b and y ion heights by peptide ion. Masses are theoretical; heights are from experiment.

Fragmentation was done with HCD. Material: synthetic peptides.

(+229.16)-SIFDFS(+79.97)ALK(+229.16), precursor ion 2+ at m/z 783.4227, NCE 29
[
mz: 317.202 | y: 170 | annotation: b1
mz: 376.276 | y: 789 | annotation: y1
mz: 430.286 | y: 450 | annotation: b2
mz: 489.360 | y: 240 | annotation: y2
mz: 560.397 | y: 480 | annotation: y3
mz: 577.355 | y: 160 | annotation: b3
mz: 692.382 | y: 999 | annotation: b4
mz: 727.395 | y: 100 | annotation: y4
mz: 839.450 | y: 150 | annotation: b5
mz: 874.464 | y: 200 | annotation: y5
mz: 1136.559 | y: 130 | annotation: y7
mz: 1190.570 | y: 110 | annotation: b8
]

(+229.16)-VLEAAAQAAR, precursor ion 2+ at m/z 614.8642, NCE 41
[
mz: 175.119 | y: 969 | annotation: y1
mz: 246.156 | y: 120 | annotation: y2
mz: 317.193 | y: 130 | annotation: y3
mz: 329.239 | y: 839 | annotation: b1
mz: 442.323 | y: 350 | annotation: b2
mz: 445.252 | y: 100 | annotation: y4
mz: 516.289 | y: 130 | annotation: y5
mz: 571.365 | y: 649 | annotation: b3
mz: 587.326 | y: 170 | annotation: y6
mz: 642.402 | y: 839 | annotation: b4
mz: 658.363 | y: 659 | annotation: y7
mz: 713.440 | y: 999 | annotation: b5
mz: 784.477 | y: 629 | annotation: b6
mz: 787.406 | y: 390 | annotation: y8
mz: 900.490 | y: 889 | annotation: y9
mz: 912.535 | y: 230 | annotation: b7
mz: 983.572 | y: 90 | annotation: b8
]

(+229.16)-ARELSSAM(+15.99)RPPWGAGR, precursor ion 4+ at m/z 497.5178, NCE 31
[
mz: 175.119 | y: 125 | annotation: y1
mz: 293.679 | y: 125 | annotation: b3^2
mz: 360.199 | y: 375 | annotation: y4
mz: 370.696 | y: 500 | annotation: y7^2
mz: 416.562 | y: 250 | annotation: b9^3
mz: 472.772 | y: 250 | annotation: b7^2
mz: 481.264 | y: 999 | annotation: b11^3
mz: 546.278 | y: 250 | annotation: y5
mz: 601.298 | y: 125 | annotation: y11^2
mz: 604.984 | y: 125 | annotation: b15^3
mz: 643.331 | y: 250 | annotation: y6
mz: 644.814 | y: 125 | annotation: y12^2
mz: 740.384 | y: 500 | annotation: y7
]

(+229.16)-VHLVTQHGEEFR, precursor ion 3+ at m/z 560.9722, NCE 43
[
mz: 175.119 | y: 150 | annotation: y1
mz: 233.652 | y: 160 | annotation: b2^2
mz: 290.194 | y: 110 | annotation: b3^2
mz: 322.187 | y: 240 | annotation: y2
mz: 329.239 | y: 350 | annotation: b1
mz: 339.729 | y: 30 | annotation: b4^2
mz: 387.680 | y: 70 | annotation: y6^2
mz: 390.252 | y: 10 | annotation: b5^2
mz: 451.230 | y: 70 | annotation: y3
mz: 466.298 | y: 999 | annotation: b2
mz: 579.382 | y: 280 | annotation: b3
mz: 580.273 | y: 40 | annotation: y4
mz: 637.294 | y: 320 | annotation: y5
mz: 678.450 | y: 90 | annotation: b4
mz: 774.353 | y: 150 | annotation: y6
mz: 779.498 | y: 30 | annotation: b5
mz: 902.411 | y: 30 | annotation: y7
mz: 907.556 | y: 20 | annotation: b6
mz: 1003.459 | y: 60 | annotation: y8
mz: 1102.528 | y: 20 | annotation: y9
mz: 1215.612 | y: 10 | annotation: y10
]

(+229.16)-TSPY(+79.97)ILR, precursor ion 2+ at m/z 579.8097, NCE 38
[
mz: 175.119 | y: 999 | annotation: y1
mz: 288.203 | y: 110 | annotation: y2
mz: 331.218 | y: 290 | annotation: b1
mz: 371.188 | y: 40 | annotation: y5^2
mz: 401.287 | y: 40 | annotation: y3
mz: 418.250 | y: 579 | annotation: b2
mz: 515.303 | y: 30 | annotation: b3
mz: 741.370 | y: 300 | annotation: y5
mz: 758.332 | y: 380 | annotation: b4
mz: 828.402 | y: 280 | annotation: y6
mz: 871.416 | y: 330 | annotation: b5
mz: 984.500 | y: 270 | annotation: b6
]

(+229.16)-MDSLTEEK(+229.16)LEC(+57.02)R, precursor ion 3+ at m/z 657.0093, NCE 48
[
mz: 175.119 | y: 639 | annotation: y1
mz: 335.150 | y: 999 | annotation: y2
mz: 361.211 | y: 280 | annotation: b1
mz: 464.192 | y: 110 | annotation: y3
mz: 467.771 | y: 40 | annotation: y5^2
mz: 476.238 | y: 969 | annotation: b2
mz: 532.292 | y: 30 | annotation: y6^2
mz: 563.270 | y: 659 | annotation: b3
mz: 577.276 | y: 100 | annotation: y4
mz: 596.813 | y: 20 | annotation: y7^2
mz: 676.354 | y: 260 | annotation: b4
mz: 696.876 | y: 40 | annotation: b8^2
mz: 777.401 | y: 160 | annotation: b5
mz: 906.444 | y: 160 | annotation: b6
mz: 1035.487 | y: 80 | annotation: b7
mz: 1192.619 | y: 20 | annotation: y7
mz: 1293.667 | y: 20 | annotation: y8
]

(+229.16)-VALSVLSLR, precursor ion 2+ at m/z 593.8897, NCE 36
[
mz: 175.119 | y: 609 | annotation: y1
mz: 288.203 | y: 50 | annotation: y2
mz: 329.239 | y: 430 | annotation: b1
mz: 375.235 | y: 60 | annotation: y3
mz: 400.276 | y: 290 | annotation: b2
mz: 488.319 | y: 70 | annotation: y4
mz: 513.360 | y: 270 | annotation: b3
mz: 587.388 | y: 80 | annotation: y5
mz: 600.392 | y: 639 | annotation: b4
mz: 674.420 | y: 250 | annotation: y6
mz: 699.460 | y: 769 | annotation: b5
mz: 787.504 | y: 260 | annotation: y7
mz: 812.544 | y: 480 | annotation: b6
mz: 858.541 | y: 999 | annotation: y8
mz: 899.576 | y: 400 | annotation: b7
]

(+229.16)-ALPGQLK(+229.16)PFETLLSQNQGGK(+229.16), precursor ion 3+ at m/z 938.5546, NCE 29
[
mz: 301.207 | y: 384 | annotation: b1
mz: 376.276 | y: 615 | annotation: y1
mz: 414.291 | y: 845 | annotation: b2
mz: 433.297 | y: 77 | annotation: y2
mz: 490.319 | y: 307 | annotation: y3
mz: 583.887 | y: 615 | annotation: b7^2
mz: 618.377 | y: 154 | annotation: y4
mz: 732.420 | y: 230 | annotation: y5
mz: 770.469 | y: 230 | annotation: b10^2
mz: 809.508 | y: 77 | annotation: b6
mz: 820.992 | y: 230 | annotation: b11^2
mz: 860.479 | y: 230 | annotation: y6
mz: 877.534 | y: 384 | annotation: b12^2
mz: 934.076 | y: 538 | annotation: b13^2
mz: 947.511 | y: 461 | annotation: y7
mz: 977.593 | y: 154 | annotation: b14^2
mz: 1003.078 | y: 154 | annotation: y14^2
mz: 1041.622 | y: 154 | annotation: b15^2
mz: 1060.595 | y: 307 | annotation: y8
mz: 1098.643 | y: 154 | annotation: b16^2
mz: 1162.673 | y: 154 | annotation: b17^2
mz: 1166.766 | y: 154 | annotation: b7
mz: 1200.686 | y: 999 | annotation: y18^2
mz: 1219.694 | y: 77 | annotation: b19^2
mz: 1274.727 | y: 154 | annotation: y10
mz: 1647.890 | y: 307 | annotation: y13
]

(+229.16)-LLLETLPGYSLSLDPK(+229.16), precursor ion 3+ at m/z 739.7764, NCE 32
[
mz: 237.168 | y: 30 | annotation: y2^2
mz: 343.254 | y: 60 | annotation: b1
mz: 376.276 | y: 130 | annotation: y1
mz: 456.338 | y: 30 | annotation: b2
mz: 473.328 | y: 999 | annotation: y2
mz: 569.422 | y: 40 | annotation: b3
mz: 588.355 | y: 220 | annotation: y3
mz: 604.840 | y: 20 | annotation: y9^2
mz: 653.366 | y: 70 | annotation: y10^2
mz: 698.465 | y: 80 | annotation: b4
mz: 701.440 | y: 100 | annotation: y4
mz: 788.472 | y: 170 | annotation: y5
mz: 799.513 | y: 250 | annotation: b5
mz: 901.556 | y: 50 | annotation: y6
mz: 912.597 | y: 549 | annotation: b6
mz: 988.588 | y: 50 | annotation: y7
mz: 1066.671 | y: 90 | annotation: b8
mz: 1208.672 | y: 10 | annotation: y9
mz: 1229.734 | y: 40 | annotation: b9
mz: 1305.725 | y: 20 | annotation: y10
mz: 1316.766 | y: 20 | annotation: b10
]

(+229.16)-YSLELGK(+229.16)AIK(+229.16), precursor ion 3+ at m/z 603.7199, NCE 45
[
mz: 376.276 | y: 949 | annotation: y1
mz: 393.234 | y: 639 | annotation: b1
mz: 459.331 | y: 60 | annotation: y4^2
mz: 480.266 | y: 729 | annotation: b2
mz: 487.842 | y: 140 | annotation: y5^2
mz: 489.360 | y: 420 | annotation: y2
mz: 544.384 | y: 180 | annotation: y6^2
mz: 560.397 | y: 480 | annotation: y3
mz: 593.350 | y: 420 | annotation: b3
mz: 608.905 | y: 90 | annotation: y7^2
mz: 625.381 | y: 200 | annotation: b7^2
mz: 660.900 | y: 140 | annotation: b8^2
mz: 665.447 | y: 50 | annotation: y8^2
mz: 708.963 | y: 160 | annotation: y9^2
mz: 717.442 | y: 60 | annotation: b9^2
mz: 722.392 | y: 999 | annotation: b4
mz: 835.476 | y: 340 | annotation: b5
mz: 892.498 | y: 200 | annotation: b6
mz: 917.655 | y: 40 | annotation: y4
mz: 974.676 | y: 130 | annotation: y5
mz: 1087.760 | y: 80 | annotation: y6
mz: 1216.803 | y: 30 | annotation: y7
mz: 1249.756 | y: 30 | annotation: b7
]

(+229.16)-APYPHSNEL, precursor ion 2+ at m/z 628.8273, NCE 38
[
mz: 261.145 | y: 10 | annotation: y2
mz: 301.207 | y: 220 | annotation: b1
mz: 398.221 | y: 200 | annotation: b5^2
mz: 441.737 | y: 140 | annotation: b6^2
mz: 498.759 | y: 90 | annotation: b7^2
mz: 561.323 | y: 999 | annotation: b3
mz: 563.280 | y: 80 | annotation: b8^2
mz: 599.278 | y: 30 | annotation: y5
mz: 658.376 | y: 40 | annotation: b4
mz: 696.331 | y: 60 | annotation: y6
mz: 795.435 | y: 60 | annotation: b5
mz: 956.447 | y: 10 | annotation: y8
]

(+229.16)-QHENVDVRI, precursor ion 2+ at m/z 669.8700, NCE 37
[
mz: 288.203 | y: 30 | annotation: y2
mz: 358.229 | y: 170 | annotation: b1
mz: 369.690 | y: 80 | annotation: b4^2
mz: 387.271 | y: 999 | annotation: y3
mz: 419.224 | y: 30 | annotation: b5^2
mz: 476.738 | y: 200 | annotation: b6^2
mz: 491.259 | y: 10 | annotation: y8^2
mz: 495.288 | y: 90 | annotation: b2
mz: 502.298 | y: 20 | annotation: y4
mz: 526.272 | y: 20 | annotation: b7^2
mz: 604.323 | y: 60 | annotation: b8^2
mz: 624.330 | y: 80 | annotation: b3
mz: 715.410 | y: 50 | annotation: y6
mz: 738.373 | y: 80 | annotation: b4
mz: 837.442 | y: 50 | annotation: b5
mz: 844.452 | y: 40 | annotation: y7
mz: 952.469 | y: 569 | annotation: b6
mz: 981.511 | y: 80 | annotation: y8
mz: 1051.537 | y: 20 | annotation: b7
]